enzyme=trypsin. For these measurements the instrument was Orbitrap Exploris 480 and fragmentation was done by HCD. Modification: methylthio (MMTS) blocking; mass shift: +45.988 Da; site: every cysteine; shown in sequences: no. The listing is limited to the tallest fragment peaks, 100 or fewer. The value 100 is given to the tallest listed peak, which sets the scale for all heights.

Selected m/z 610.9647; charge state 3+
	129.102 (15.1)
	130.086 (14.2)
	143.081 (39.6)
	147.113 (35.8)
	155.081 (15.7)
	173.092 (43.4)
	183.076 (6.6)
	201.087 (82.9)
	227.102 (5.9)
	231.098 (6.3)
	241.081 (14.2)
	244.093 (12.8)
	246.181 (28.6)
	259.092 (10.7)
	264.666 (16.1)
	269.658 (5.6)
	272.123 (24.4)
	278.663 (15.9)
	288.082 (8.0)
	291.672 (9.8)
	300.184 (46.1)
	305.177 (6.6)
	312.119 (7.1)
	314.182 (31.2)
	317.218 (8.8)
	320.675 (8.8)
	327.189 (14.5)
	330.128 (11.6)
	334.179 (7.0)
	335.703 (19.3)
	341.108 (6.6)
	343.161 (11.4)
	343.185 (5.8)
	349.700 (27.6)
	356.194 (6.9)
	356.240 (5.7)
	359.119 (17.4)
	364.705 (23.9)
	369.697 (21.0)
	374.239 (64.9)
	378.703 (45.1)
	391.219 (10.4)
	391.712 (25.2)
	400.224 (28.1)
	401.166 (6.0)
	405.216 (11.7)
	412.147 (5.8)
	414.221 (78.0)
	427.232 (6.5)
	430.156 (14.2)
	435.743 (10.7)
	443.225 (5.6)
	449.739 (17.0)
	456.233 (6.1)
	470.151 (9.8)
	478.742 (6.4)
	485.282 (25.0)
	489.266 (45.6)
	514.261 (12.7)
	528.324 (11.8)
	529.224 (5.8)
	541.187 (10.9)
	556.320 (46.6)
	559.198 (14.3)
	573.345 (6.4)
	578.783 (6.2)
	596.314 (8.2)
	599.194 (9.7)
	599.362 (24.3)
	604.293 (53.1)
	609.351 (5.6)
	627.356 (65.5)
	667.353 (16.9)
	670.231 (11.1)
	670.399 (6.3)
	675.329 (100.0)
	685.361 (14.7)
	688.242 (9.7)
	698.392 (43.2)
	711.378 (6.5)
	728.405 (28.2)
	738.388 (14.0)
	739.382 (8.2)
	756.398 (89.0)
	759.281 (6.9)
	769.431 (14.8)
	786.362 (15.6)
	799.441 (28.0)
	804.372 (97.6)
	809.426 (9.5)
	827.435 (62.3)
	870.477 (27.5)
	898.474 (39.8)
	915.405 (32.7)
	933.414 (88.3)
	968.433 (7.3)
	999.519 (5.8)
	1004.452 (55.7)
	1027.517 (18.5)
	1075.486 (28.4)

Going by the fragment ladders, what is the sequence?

Precursor neutral mass is 1829.872 Da (m/z 610.9647, charge state 3+).

y fragments, read from the C-terminus, starting with one water and one proton (19.018):
y1 147.113: +128.095 = K
y2 246.181: +99.068 = V
y3 317.218: +71.037 = A
y4 374.239: +57.021 = G
y5 489.266: +115.027 = a gap consistent with D
y6 604.293: +115.027 = D
y7 675.329: +71.036 = A
y8 804.372: +129.043 = E
y9 933.414: +129.042 = E
y10 1004.452: +71.038 = A
y11 1075.486: +71.034 = A
Last y ion to MH+: 755.39 = residues not identified by this step

Reading the b ions from the N-terminus, with a proton (1.007) as the start:
b? 356.240: +355.233 = residues not identified by this step
b? 485.282: +129.042 = E
b? 556.320: +71.038 = A
b? 627.356: +71.036 = A
b? 756.398: +129.042 = E
b? 827.435: +71.037 = A
b? 898.474: +71.039 = A
b? 1027.517: +129.043 = E

Together the steps give [355.233]EAAEAAEEAD[115.027]GAVK, with each open stretch written as its mass.

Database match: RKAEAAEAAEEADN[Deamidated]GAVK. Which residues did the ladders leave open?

- RKA: calculated 355.233, observed 355.233
- N[Deamidated]: calculated 115.027, observed 115.027
Whole peptide: calculated 1829.876 Da, measured 1829.872.

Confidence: confident
Labelled peaks: 147.11 y1 +K, 246.18 y2 +V, 317.22 y3 +A, 374.24 y4 +G, 489.27 y5 +N[Deamidated], 604.29 y6 +D, 675.33 y7 +A, 804.37 y8 +E, 933.41 y9 +E, 1004.45 y10 +A, 1075.49 y11 +A, 356.24 b3 +RKA, 485.28 b4 +E, 556.32 b5 +A, 278.66 b5^2, 627.36 b6 +A, 314.18 b6^2, 756.40 b7 +E, 378.70 b7^2, 827.44 b8 +A, 414.22 b8^2, 898.47 b9 +A, 449.74 b9^2, 1027.52 b10 +E, 514.26 b10^2, 578.78 b11^2 +E, 129.10 y1-H2O, 130.09 y1-NH3, 786.36 y8-H2O, 915.41 y9-H2O, 269.66 b5-H2O^2, 609.35 b6-H2O, 305.18 b6-H2O^2, 738.39 b7-H2O, 369.70 b7-H2O^2, 809.43 b8-H2O, 405.22 b8-H2O^2, 528.32 a5, 599.36 a6, 728.41 a7, 799.44 a8, 870.48 a9, 999.52 a10, 143.08 internal AA, 173.09 internal AE-CO, 183.08 internal AE-H2O, 201.09 internal AE, 231.10 internal EE-CO, 241.08 internal EE-H2O, 244.09 internal N[Deamidated]GA, 259.09 internal EE, 272.12 internal AEA, 288.08 internal DN[Deamidated]G, 312.12 internal AEE-H2O, 330.13 internal AEE, 343.16 internal AEAA, 359.12 internal ADN[Deamidated]G, 401.17 internal EAAE